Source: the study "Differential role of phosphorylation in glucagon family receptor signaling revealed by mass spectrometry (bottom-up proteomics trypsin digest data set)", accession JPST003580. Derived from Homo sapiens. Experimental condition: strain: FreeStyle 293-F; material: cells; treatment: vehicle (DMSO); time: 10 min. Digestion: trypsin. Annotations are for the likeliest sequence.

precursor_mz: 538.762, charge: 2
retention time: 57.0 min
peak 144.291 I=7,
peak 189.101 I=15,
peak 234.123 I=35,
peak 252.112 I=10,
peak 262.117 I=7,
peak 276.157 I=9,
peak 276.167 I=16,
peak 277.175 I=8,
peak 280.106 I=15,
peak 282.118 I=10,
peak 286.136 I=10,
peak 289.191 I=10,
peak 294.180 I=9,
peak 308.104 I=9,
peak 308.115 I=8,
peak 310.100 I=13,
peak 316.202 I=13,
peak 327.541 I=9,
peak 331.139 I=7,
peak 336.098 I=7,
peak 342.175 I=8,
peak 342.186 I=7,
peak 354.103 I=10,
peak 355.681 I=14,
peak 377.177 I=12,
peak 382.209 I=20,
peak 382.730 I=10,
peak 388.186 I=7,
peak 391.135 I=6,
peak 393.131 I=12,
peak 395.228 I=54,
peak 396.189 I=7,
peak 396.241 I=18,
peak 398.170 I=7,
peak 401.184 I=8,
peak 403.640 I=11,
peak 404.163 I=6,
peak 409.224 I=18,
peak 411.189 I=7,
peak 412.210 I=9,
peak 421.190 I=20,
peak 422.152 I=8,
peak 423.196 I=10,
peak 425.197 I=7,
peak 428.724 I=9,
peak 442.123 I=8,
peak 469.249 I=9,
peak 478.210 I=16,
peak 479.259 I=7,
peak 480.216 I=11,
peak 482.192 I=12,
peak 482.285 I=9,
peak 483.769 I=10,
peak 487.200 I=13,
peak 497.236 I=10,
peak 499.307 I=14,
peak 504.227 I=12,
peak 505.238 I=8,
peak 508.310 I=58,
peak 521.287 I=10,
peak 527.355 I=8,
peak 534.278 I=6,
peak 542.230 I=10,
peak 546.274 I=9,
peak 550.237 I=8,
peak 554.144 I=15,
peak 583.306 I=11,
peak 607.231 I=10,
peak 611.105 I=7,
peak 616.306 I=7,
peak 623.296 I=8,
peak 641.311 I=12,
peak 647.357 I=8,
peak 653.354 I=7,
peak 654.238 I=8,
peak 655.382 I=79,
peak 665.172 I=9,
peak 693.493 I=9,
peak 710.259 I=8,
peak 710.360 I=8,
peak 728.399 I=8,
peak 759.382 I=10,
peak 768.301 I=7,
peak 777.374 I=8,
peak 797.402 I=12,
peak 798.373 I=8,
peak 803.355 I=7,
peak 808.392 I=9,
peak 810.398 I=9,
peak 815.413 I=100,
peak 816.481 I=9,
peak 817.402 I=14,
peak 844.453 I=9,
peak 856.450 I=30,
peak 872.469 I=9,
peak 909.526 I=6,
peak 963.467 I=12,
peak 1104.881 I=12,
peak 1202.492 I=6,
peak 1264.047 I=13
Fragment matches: 815.413 (y6), 655.382 (y5), 508.310 (y4), 395.228 (y3), 234.123 (a2), 421.190 (C(cam)FI internal), 276.167 (y2-H2O), 797.402 (y6-H2O), 294.180 (y2), 422.152 (b3), 798.373 (y6-NH3), 262.117 (b2)
Top candidate: (cam)-GFC(cam)FITFK
P(correct): 0.65